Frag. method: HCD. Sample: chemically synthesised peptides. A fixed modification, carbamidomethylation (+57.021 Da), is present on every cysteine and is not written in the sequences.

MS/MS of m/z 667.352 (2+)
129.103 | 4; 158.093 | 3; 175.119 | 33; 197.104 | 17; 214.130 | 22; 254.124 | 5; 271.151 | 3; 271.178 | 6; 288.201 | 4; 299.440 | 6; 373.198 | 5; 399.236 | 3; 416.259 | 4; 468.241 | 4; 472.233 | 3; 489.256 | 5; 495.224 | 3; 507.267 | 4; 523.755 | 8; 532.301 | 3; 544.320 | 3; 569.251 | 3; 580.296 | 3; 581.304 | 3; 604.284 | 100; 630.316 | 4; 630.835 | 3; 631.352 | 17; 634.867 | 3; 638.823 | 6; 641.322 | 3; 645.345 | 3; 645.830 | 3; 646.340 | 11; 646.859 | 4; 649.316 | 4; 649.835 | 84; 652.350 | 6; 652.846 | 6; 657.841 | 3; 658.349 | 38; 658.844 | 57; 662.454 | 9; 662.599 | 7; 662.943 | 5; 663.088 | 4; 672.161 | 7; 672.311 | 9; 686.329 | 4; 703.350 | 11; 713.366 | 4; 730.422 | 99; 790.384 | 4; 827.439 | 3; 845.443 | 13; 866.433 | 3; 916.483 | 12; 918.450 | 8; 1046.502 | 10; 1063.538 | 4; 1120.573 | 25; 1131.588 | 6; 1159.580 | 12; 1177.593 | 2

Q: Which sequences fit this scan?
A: GRGFADVSQQIR
Posterior probability: 0.99
Other contenders: none close

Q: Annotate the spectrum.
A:
158.093: y1-17
175.119: y1
197.104: b2-17
214.130: b2
254.124: b3-17
271.151: b3
271.178: y2-17
288.201: y2
399.236: y3-17
416.259: y3
472.233: b5-17
489.256: b5
523.755: b10^2
544.320: y4
580.296: b11^2
604.284: b6
631.352: y5
658.349: precursor-18^2
658.844: precursor-17^2
686.329: b7-17
703.350: b7
730.422: y6
790.384: b8
827.439: y7-18
845.443: y7
916.483: y8
918.450: b9
1046.502: b10
1120.573: y10
1131.588: a11
1159.580: b11

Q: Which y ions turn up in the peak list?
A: y1, y2, y3, y4, y5, y6, y7, y8 and y10.